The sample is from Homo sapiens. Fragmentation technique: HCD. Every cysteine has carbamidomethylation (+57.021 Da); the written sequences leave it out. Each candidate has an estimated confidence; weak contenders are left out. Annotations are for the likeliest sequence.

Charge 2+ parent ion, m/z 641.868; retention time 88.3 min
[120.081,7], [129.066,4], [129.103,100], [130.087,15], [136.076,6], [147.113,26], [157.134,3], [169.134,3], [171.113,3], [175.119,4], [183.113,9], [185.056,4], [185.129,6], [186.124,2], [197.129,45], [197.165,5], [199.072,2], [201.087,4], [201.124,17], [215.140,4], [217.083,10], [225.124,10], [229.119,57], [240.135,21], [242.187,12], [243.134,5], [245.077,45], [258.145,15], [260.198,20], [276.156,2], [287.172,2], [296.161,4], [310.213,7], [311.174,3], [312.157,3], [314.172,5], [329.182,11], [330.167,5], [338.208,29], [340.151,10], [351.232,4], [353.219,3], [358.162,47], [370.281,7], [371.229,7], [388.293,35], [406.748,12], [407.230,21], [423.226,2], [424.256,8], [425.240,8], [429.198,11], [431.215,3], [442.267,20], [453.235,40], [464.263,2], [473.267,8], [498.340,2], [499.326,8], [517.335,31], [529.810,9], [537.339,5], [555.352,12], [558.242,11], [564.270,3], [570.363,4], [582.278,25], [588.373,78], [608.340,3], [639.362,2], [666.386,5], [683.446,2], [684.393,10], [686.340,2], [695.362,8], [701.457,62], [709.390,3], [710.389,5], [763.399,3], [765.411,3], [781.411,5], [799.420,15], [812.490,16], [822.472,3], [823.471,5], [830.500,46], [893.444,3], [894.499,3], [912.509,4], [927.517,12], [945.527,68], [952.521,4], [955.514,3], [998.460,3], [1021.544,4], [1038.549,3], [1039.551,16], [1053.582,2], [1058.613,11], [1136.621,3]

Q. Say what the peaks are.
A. y1-H2O (129.103); y1-NH3 (130.087); y1 (147.113); LA-CO internal (157.134); LA internal (185.129); a2 (197.129); AE internal (201.087); LD-CO internal (201.124); EL-CO internal (215.140); DE-CO internal (217.083); b2 (225.124); LD internal (229.119); EK-H2O internal (240.135); y2-H2O (242.187); EL internal (243.134); DE internal (245.077); EK internal (258.145); y2 (260.198); ELA-H2O internal (296.161); a3 (310.213); AEK-H2O internal (311.174); ELA internal (314.172); AEK internal (329.182); b3 (338.208); LDE-H2O internal (340.151); y6^2 (351.232); EKL-H2O internal (353.219); LDE internal (358.162); y3-H2O (370.281); EKL internal (371.229); y3 (388.293); y7-H2O^2 (406.748); a4 (425.240); DELA internal (429.198); LAEK internal (442.267); b4 (453.235); y8-H2O^2 (464.263); y8^2 (473.267); y4-H2O (499.326); y4 (517.335); y9^2 (529.810); b5-H2O (564.270); y5-H2O (570.363); b5 (582.278); y5 (588.373); y6-H2O (683.446); b6 (695.362); y6 (701.457); y7-H2O (812.490); y7 (830.500); y8-H2O (927.517); y8 (945.527); y9 (1058.613); b10 (1136.621)

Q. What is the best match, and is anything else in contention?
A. [Gln->pyro-Glu]-QILDELAEKLK
Assignment confidence: 99%